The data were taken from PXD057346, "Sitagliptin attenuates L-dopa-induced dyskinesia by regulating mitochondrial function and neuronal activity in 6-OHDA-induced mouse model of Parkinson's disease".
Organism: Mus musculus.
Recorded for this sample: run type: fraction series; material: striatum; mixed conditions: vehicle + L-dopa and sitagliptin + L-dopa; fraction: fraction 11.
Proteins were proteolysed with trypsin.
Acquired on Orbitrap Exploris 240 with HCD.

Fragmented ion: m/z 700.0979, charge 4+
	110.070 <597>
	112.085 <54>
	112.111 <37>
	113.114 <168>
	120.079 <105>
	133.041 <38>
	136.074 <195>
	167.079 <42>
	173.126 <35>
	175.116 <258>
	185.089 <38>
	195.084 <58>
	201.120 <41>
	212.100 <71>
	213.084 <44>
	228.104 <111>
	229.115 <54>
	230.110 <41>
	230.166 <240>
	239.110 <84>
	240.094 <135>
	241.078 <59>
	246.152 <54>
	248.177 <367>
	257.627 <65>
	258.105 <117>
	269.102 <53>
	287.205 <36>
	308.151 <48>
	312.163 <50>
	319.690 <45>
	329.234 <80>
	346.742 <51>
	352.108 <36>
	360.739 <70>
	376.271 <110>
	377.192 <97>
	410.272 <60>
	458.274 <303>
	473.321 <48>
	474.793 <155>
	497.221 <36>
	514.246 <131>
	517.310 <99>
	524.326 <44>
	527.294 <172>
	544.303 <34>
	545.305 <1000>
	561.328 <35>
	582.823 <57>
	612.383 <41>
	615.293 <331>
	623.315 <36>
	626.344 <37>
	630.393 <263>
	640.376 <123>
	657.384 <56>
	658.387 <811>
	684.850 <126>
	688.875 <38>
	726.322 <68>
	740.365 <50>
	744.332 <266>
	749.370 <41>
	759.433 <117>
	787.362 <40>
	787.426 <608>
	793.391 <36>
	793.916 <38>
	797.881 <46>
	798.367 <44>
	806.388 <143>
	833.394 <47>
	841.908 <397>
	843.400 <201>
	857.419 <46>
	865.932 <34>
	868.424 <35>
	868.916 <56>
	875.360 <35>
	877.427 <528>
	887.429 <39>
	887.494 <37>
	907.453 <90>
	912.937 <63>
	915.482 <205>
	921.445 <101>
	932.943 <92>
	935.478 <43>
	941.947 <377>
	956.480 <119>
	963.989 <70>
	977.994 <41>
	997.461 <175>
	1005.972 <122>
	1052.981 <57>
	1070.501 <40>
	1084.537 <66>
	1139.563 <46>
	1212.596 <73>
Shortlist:
- [TMT6plex]-VESLEQEAANERQQLVETHMAR: 0.99
Mods: a TMT 6/10/11-plex tag on the N-terminus | Chemical formula: C113[13C]4H194N35[15N]O41S | Error: -14.4 ppm | Cleavages seen: 21 of 21 | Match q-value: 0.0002 | Protein: Amyloid-beta precursor protein (App, P12023) | Order taken from the database: none
Interpreted peaks:
545.305  b3
658.387  b4
787.426  b5
110.070  H immonium
877.427  y15 2+
841.908  y14 2+
941.947  y16 2+
615.293  y5
458.274  b2
744.332  y6
630.393  a4
175.116  y1
230.166  tag ion
915.482  b6
843.400  y7
997.461  y17-NH3 2+
527.294  b3-H2O
806.388  y13 2+
240.094  int(EQ-H2O)
514.246  y4
684.850  y11 2+
640.376  b4-H2O
1005.972  y17 2+
956.480  y8
258.105  int(EQ)
759.433  a5
921.445  b14 2+
517.310  a3
377.192  y3
932.943  y16-H2O 2+
239.110  int(TH)
329.234  b1
1212.596  y10
726.322  y6-H2O
1084.537  y9
257.627  y4 2+
912.937  b14-NH3 2+
868.916  y15-NH3 2+
246.152  y2
112.085  R-NH3 immonium
229.115  int(VE)
269.102  int(HM)
740.365  y12-H2O 2+
308.151  y5 2+
833.394  y14-NH3 2+
797.881  y13-NH3 2+
857.419  b13 2+
230.110  int(EQ-CO)
977.994  b15 2+
749.370  y12 2+
201.120  int(SL)
1070.501  y18 2+
887.494  a6
497.221  y4-NH3
793.391  b12 2+
173.126  int(SL-CO)
868.424  y15-H2O 2+